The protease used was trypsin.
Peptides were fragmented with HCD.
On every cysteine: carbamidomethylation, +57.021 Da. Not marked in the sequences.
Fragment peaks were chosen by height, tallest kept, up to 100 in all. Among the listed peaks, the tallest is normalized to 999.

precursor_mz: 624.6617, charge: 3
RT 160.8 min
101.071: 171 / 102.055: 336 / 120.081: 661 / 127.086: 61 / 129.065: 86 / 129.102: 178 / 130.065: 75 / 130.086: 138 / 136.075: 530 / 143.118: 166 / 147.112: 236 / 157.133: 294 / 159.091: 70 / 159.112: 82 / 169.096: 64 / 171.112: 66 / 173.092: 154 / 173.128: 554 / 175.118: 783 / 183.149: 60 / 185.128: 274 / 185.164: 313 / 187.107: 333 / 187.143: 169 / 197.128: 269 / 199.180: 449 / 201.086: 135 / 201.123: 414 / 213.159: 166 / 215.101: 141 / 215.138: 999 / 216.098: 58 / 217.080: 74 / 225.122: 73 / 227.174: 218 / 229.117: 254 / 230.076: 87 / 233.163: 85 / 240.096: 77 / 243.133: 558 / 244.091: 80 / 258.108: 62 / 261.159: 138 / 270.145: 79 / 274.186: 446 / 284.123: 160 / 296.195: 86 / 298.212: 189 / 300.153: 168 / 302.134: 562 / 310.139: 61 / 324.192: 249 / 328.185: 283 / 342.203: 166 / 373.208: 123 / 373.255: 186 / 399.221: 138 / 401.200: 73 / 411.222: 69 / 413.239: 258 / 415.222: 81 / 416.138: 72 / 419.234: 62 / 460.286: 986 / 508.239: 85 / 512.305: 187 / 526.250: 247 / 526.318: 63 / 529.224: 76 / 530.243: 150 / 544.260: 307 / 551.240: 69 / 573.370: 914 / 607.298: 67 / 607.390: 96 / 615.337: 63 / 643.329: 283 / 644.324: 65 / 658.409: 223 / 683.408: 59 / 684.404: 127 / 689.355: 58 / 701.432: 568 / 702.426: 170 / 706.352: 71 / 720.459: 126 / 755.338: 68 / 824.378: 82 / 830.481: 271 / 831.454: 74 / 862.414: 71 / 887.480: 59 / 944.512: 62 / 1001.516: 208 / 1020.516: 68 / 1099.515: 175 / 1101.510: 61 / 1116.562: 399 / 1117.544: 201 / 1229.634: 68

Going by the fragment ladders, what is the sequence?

In neutral form, the 3+ precursor at m/z 624.6617 has a mass of 1870.963 Da.

y series, C-terminal end first, starting from the mass of water plus a proton (19.018):
y1 175.118: +156.100 = R
y2 274.186: +99.068 = V
y3 373.255: +99.069 = V
y4 460.286: +87.031 = S
y5 573.370: +113.084 = L/I
y6 701.432: +128.062 = Q
y7 830.481: +129.049 = E
y8 944.512: +114.031 = N
y10 1116.562: +172.050 = a gap that fits D + G (order open)
y11 1229.634: +113.072 = L/I
Difference between MH+ and the last y ion: 642.34 = a gap (residues unknown)

Here is the b series, read from the N-terminus and starting from a proton (1.007):
b2 243.133: +242.126 = a gap that fits E + L/I, or K + N (order open)
b3 342.203: +99.070 = V
b5 544.260: +202.057 = a gap that fits D + S (order open)
b6 643.329: +99.069 = V

Putting the steps together: <gap 242.126>V<gap 202.057>VL<gap 172.050>NEQLSVVR. This is not a full sequence. Each L may be isoleucine.

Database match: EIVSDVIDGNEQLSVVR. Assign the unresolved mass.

Gap 242.126 -> EI (242.127)
Gap 202.057 -> SD (202.059)
Gap 172.050 -> DG (172.048)
Peptide mass: 1870.964 Da (calculated).

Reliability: 0.99
Peak labels:
* 175.118 = y1
* 274.186 = y2
* 373.255 = y3
* 460.286 = y4
* 573.370 = y5
* 701.432 = y6
* 830.481 = y7
* 944.512 = y8
* 1116.562 = y10
* 1229.634 = y11
* 243.133 = b2
* 342.203 = b3
* 544.260 = b5
* 643.329 = b6
* 684.404 = y6-17
* 225.122 = b2-18
* 324.192 = b3-18
* 411.222 = b4-18
* 526.250 = b5-18
* 102.055 = a1
* 215.138 = a2
* 615.337 = a6
* 284.123 = internal-VSD-18
* 302.134 = internal-VSD
* 328.185 = internal-DVI
* 401.200 = internal-VSDV
* 416.138 = internal-DGNE
* 101.071 = imm. Q